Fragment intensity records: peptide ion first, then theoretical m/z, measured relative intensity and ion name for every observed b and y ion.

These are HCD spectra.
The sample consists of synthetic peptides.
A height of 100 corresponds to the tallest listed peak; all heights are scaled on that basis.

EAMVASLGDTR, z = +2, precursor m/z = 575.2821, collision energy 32
175.119 [4.8] [y1]
201.087 [40.5] [b2]
276.167 [53.2] [y2]
332.127 [27.3] [b3]
391.194 [2.4] [y3]
409.722 [0.4] [y8++]
431.196 [4.8] [b4]
448.215 [18.0] [y4]
502.233 [0.8] [b5]
561.299 [12.8] [y5]
648.331 [47.9] [y6]
702.349 [2.2] [b7]
719.368 [100.0] [y7]
818.437 [34.1] [y8]
949.477 [12.2] [y9]
1020.514 [1.0] [y10]

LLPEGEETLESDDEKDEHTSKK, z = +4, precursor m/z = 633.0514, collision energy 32
147.113 [10.5] [y1]
227.175 [34.7] [b2]
275.208 [5.1] [y2]
300.677 [0.9] [y5++]
362.240 [7.7] [y3]
365.198 [8.2] [y6++]
406.198 [1.0] [y10+++]
444.541 [1.4] [y11+++]
463.287 [9.6] [y4]
473.551 [5.5] [y12+++]
486.759 [4.7] [y8++]
516.565 [2.4] [y13+++]
551.280 [14.6] [y9++]
554.260 [4.1] [y14+++]
608.794 [12.9] [y10++]
666.307 [13.8] [y11++]
692.978 [2.9] [y18+++]
709.823 [61.6] [y12++]
729.389 [8.2] [y6]
768.343 [100.0] [y20+++]
774.345 [55.9] [y13++]
806.038 [1.1] [y21+++]
830.887 [16.4] [y14++]
843.391 [1.2] [b15++]
844.416 [9.7] [y7]
881.411 [11.3] [y15++]
945.932 [9.8] [y16++]
972.511 [3.6] [y8]
1010.453 [2.4] [y17++]
1038.964 [31.5] [y18++]
1101.553 [3.0] [y9]
1103.485 [15.4] [y19++]
1216.580 [3.0] [y10]
1418.639 [3.0] [y12]
1547.682 [1.4] [y13]

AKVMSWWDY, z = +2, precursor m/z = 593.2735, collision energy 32
182.081 [100.0] [y1]
200.139 [17.2] [b2]
297.108 [33.1] [y2]
299.208 [11.1] [b3]
430.248 [14.2] [b4]
483.187 [8.7] [y3]
517.280 [4.0] [b5]
703.360 [11.3] [b6]
889.439 [5.9] [b7]
1004.466 [23.3] [b8]

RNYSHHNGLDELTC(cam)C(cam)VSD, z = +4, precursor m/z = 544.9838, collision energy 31
134.045 [29.7] [y1]
221.077 [34.9] [y2]
398.851 [10.6] [b10+++]
434.215 [2.0] [b3]
441.866 [9.2] [b11+++]
455.207 [3.5] [b7++]
479.560 [3.5] [b12+++]
480.176 [2.3] [y4]
483.718 [10.2] [b8++]
513.243 [19.1] [b13+++]
540.260 [10.9] [b9++]
566.586 [3.2] [b14+++]
597.774 [44.6] [b10++]
658.306 [10.1] [b5]
662.295 [100.0] [b11++]
718.837 [55.9] [b12++]
769.361 [16.1] [b13++]
795.365 [17.7] [b6]
849.376 [9.1] [b14++]
929.391 [2.7] [b15++]

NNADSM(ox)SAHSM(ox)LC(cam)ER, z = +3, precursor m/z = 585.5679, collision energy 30
175.119 [15.4] [y1]
229.093 [68.7] [b2]
300.130 [17.4] [b3]
464.192 [11.9] [y3]
474.705 [21.8] [y7++]
510.223 [13.8] [y8++]
553.740 [36.3] [y9++]
577.276 [17.7] [y4]
627.257 [28.8] [y10++]
670.773 [84.3] [y11++]
724.312 [14.0] [y5]
728.287 [100.0] [y12++]
763.805 [84.8] [y13++]
811.344 [38.7] [y6]
820.827 [10.6] [y14++]
948.403 [19.7] [y7]
1019.440 [8.7] [y8]
1106.472 [5.0] [y9]

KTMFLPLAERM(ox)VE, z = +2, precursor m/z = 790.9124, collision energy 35
148.060 [6.7] [y1]
230.150 [16.8] [b2]
361.190 [7.0] [b3]
480.745 [2.8] [y8++]
508.259 [10.9] [b4]
621.343 [22.6] [b5]
679.308 [4.7] [y5]
750.345 [6.1] [y6]
863.429 [3.5] [y7]
960.482 [100.0] [y8]
1073.566 [15.9] [y9]
1220.634 [10.2] [y10]
1351.675 [5.2] [y11]
1452.723 [3.7] [y12]

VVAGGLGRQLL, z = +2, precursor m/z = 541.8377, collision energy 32
132.102 [2.4] [y1]
199.144 [34.9] [b2]
245.186 [1.6] [y2]
270.181 [4.1] [b3]
327.203 [1.1] [b4]
350.229 [0.7] [y6++]
373.245 [0.5] [y3]
378.740 [0.8] [y7++]
384.224 [0.6] [b5]
407.251 [1.0] [y8++]
419.748 [1.1] [b9++]
442.769 [1.2] [y9++]
492.303 [0.6] [y10++]
529.346 [1.4] [y4]
586.367 [16.3] [y5]
699.451 [4.6] [y6]
710.431 [1.8] [b8]
756.473 [8.9] [y7]
813.494 [32.9] [y8]
838.489 [3.4] [b9]
884.531 [100.0] [y9]
951.573 [1.0] [b10]
983.600 [6.6] [y10]

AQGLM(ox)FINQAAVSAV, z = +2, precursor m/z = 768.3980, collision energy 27
118.086 [25.6] [y1]
189.123 [58.0] [y2]
200.103 [24.7] [b2]
257.124 [12.5] [b3]
276.155 [69.2] [y3]
370.208 [9.8] [b4]
375.224 [21.7] [y4]
517.244 [40.0] [b5]
645.357 [9.5] [y7]
664.312 [21.2] [b6]
759.400 [15.9] [y8]
777.396 [56.9] [b7]
891.439 [25.5] [b8]
1019.498 [42.8] [b9]
1090.535 [52.2] [b10]
1161.572 [100.0] [b11]
1260.641 [22.7] [b12]
1347.673 [3.7] [b13]

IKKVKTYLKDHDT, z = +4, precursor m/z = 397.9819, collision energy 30
120.066 [49.4] [y1]
235.092 [31.4] [y2]
242.186 [16.4] [b2]
299.226 [7.4] [b5++]
308.140 [6.1] [y5++]
349.750 [2.0] [b6++]
364.682 [8.4] [y6++]
370.281 [4.2] [b3]
372.151 [22.0] [y3]
407.215 [2.2] [y10+++]
431.281 [22.9] [b7++]
446.214 [11.9] [y7++]
449.914 [16.6] [y11+++]
452.278 [16.9] [b11+++]
469.350 [5.9] [b4]
487.178 [33.9] [y4]
487.823 [6.4] [b8++]
490.621 [20.1] [b12+++]
492.612 [100.0] [y12+++]
496.738 [11.5] [y8++]
560.785 [20.7] [y9++]
597.445 [3.9] [b5]
610.320 [29.0] [y10++]
615.273 [33.4] [y5]
674.367 [36.3] [y11++]
698.492 [2.0] [b6]
728.357 [23.1] [y6]
861.556 [12.6] [b7]
891.421 [14.7] [y7]
992.468 [12.6] [y8]
1120.563 [2.8] [y9]

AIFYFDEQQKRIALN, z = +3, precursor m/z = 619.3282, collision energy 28
133.061 [2.2] [y1]
185.128 [16.5] [b2]
246.145 [1.0] [y2]
317.182 [0.4] [y3]
332.197 [5.2] [b3]
430.266 [0.4] [y4]
485.793 [0.6] [y8++]
495.260 [0.4] [b4]
550.315 [4.0] [y9++]
586.367 [2.1] [y5]
607.828 [6.1] [y10++]
681.362 [36.8] [y11++]
713.859 [2.7] [b11++]
762.894 [40.5] [y12++]
770.401 [5.7] [b12++]
805.920 [0.4] [b13++]
836.428 [100.0] [y13++]
842.521 [1.0] [y7]
862.462 [0.4] [b14++]
892.970 [1.0] [y14++]
970.579 [0.7] [y8]
1099.622 [0.7] [y9]
1214.649 [0.7] [y10]
1361.717 [0.6] [y11]

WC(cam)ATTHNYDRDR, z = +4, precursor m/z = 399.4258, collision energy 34
175.119 [100.0] [y1]
223.627 [26.5] [y3++]
290.146 [25.5] [y2]
325.818 [23.8] [y7+++]
359.500 [13.3] [y8+++]
362.672 [15.9] [y5++]
419.694 [41.9] [y6++]
446.247 [6.1] [y3]
488.223 [51.1] [y7++]
538.747 [34.2] [y8++]
589.271 [42.2] [y9++]
624.789 [26.0] [y10++]

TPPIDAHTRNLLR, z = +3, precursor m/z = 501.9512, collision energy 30
175.119 [5.8] [y1]
199.108 [7.9] [b2]
288.203 [0.6] [y2]
296.160 [0.5] [b3]
386.743 [0.2] [y6++]
401.287 [0.2] [y3]
455.272 [0.5] [y7++]
490.791 [14.9] [y8++]
515.330 [0.6] [y4]
548.305 [9.5] [y9++]
604.847 [8.8] [y10++]
653.373 [100.0] [y11++]
701.899 [3.2] [y12++]

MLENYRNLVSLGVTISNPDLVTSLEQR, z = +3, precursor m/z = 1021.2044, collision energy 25
175.119 [4.9] [y1]
245.132 [2.1] [b2]
303.178 [10.1] [y2]
374.174 [1.5] [b3]
432.220 [12.2] [y3]
488.217 [7.1] [b4]
517.758 [2.8] [b8++]
545.304 [7.8] [y4]
567.292 [4.9] [b9++]
579.312 [28.6] [y10++]
610.808 [7.0] [b10++]
632.336 [14.9] [y5]
636.333 [4.1] [y11++]
667.350 [4.7] [b11++]
679.849 [5.8] [y12++]
695.861 [32.2] [b12++]
733.384 [37.2] [y6]
736.391 [6.5] [y13++]
745.395 [13.4] [b13++]
786.915 [51.2] [y14++]
795.919 [24.5] [b14++]
807.382 [4.5] [b6]
832.452 [17.9] [y7]
895.977 [8.8] [b16++]
945.536 [11.3] [y8]
952.999 [3.5] [b17++]
965.018 [2.3] [y18++]
1001.525 [3.0] [b18++]
1014.552 [1.4] [y19++]
1034.509 [8.5] [b8]
1060.563 [6.8] [y9]
1115.580 [3.5] [b20++]
1133.577 [36.5] [b9]
1157.616 [100.0] [y10]
1165.115 [1.7] [b21++]
1220.609 [10.4] [b10]
1271.659 [27.2] [y11]
1315.697 [1.7] [b24++]
1333.693 [15.9] [b11]
1358.691 [50.7] [y12]
1390.715 [8.6] [b12]
1471.775 [11.5] [y13]
1489.783 [13.2] [b13]
1572.823 [11.8] [y14]
1590.831 [5.2] [b14]
1703.915 [2.4] [b15]
1728.913 [2.2] [y16]
1904.990 [3.8] [b17]